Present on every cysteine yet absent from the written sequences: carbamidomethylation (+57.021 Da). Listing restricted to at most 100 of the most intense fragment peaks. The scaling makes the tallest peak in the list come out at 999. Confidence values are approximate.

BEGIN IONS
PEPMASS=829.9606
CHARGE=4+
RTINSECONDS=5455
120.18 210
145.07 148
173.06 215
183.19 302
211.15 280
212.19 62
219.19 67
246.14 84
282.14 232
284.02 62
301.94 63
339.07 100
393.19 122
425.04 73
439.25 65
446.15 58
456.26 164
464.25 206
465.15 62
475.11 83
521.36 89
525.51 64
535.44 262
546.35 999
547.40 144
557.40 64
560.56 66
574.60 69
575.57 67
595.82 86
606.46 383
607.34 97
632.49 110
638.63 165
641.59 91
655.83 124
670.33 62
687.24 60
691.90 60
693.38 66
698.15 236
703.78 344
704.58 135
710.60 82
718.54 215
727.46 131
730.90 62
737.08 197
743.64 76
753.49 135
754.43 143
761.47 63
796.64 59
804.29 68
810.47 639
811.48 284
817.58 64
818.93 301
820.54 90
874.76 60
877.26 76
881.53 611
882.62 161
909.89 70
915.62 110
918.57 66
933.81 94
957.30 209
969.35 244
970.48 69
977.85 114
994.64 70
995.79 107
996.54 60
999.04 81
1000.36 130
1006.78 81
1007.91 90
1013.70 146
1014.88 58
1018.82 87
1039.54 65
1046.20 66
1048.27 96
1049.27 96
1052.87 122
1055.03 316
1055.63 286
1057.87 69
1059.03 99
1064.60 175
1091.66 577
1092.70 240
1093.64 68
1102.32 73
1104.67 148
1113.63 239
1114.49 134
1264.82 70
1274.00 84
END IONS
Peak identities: 546.35 y11 2+, 810.47 y8, 881.53 y9, 1091.66 y11, 606.46 y6, 1055.03 b21-H2O 2+, 811.48 y8 iso1, 535.44 y5, 1092.70 y11 iso1, 1113.63 b22 2+, 173.06 b2, 120.18 imm F, 957.30 b19 2+, 464.25 y4, 638.63 b19 3+, 456.26 b5-H2O, 882.62 y9 iso1, 145.07 a2, 1104.67 b22-H2O 2+, 1013.70 b20 2+ or y20-H2O 2+, 753.49 y7, 393.19 y3, 915.62 b10-H2O, 607.34 y6 iso1, 1049.27 y31 3+, 246.14 y2, 994.64 y10, 557.40 b6-H2O, 761.47 b8, 465.15 y4 iso1
First choice: TATSLTVSATKPDAKEPTIITVPLAGFAAAFAR [firm, 99%]
Modified residues: none
Formula: C150H246N38O46
Theoretical neutral mass: 3315.8078 Da
Error: +1.6 ppm
Backbone bonds with an ion: 13 of 32
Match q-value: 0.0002
Precursor neutral mass: 3315.813 Da
Residues the ladder does not order: T1-A2, T3-S8, A9-I19, I20-V22, A32-R33

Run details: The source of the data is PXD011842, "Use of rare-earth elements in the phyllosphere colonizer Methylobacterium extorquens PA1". The sample was prepared from Methylorubrum extorquens PA1. Experimental condition: strain: PA1; material: bacterial cells. Enzyme used for proteolysis: trypsin. How were the spectra acquired? On Orbitrap Fusion, using HCD. Fragment m/z values are accurate only to about 0.5.